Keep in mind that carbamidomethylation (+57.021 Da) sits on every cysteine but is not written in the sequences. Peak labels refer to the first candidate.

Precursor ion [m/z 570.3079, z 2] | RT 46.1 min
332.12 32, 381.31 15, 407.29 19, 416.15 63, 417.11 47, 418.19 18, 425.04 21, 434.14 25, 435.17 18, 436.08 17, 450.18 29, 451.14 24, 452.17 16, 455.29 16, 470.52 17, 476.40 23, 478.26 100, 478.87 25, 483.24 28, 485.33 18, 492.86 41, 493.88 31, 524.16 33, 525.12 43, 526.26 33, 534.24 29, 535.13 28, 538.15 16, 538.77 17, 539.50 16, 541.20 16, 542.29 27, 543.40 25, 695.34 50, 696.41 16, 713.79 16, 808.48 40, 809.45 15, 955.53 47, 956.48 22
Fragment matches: 381.31 = y3 | 695.34 = y6 | 808.48 = y7 | 955.53 = y8 | 478.26 = y8(2+) | 332.12 = b3 | 696.41 = y6 M+1 | 809.45 = y7 M+1 | 956.48 = y8 M+1
ID: ALFLENAAYK, 0.99
Intensity explained: 30%
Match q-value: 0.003
Neutral mass: 1138.601 Da
Order not fixed by the main ion series: A1-L2, E5-A7, A8-K10

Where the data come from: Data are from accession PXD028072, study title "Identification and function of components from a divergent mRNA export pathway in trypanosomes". The material is from Trypanosoma cruzi Dm28c. Sample details: strain: Dm28c; genotype: wild type. Protease for the digest: trypsin. Data acquired on LTQ Orbitrap XL ETD. Expect fragment mass errors of up to 0.5 m/z.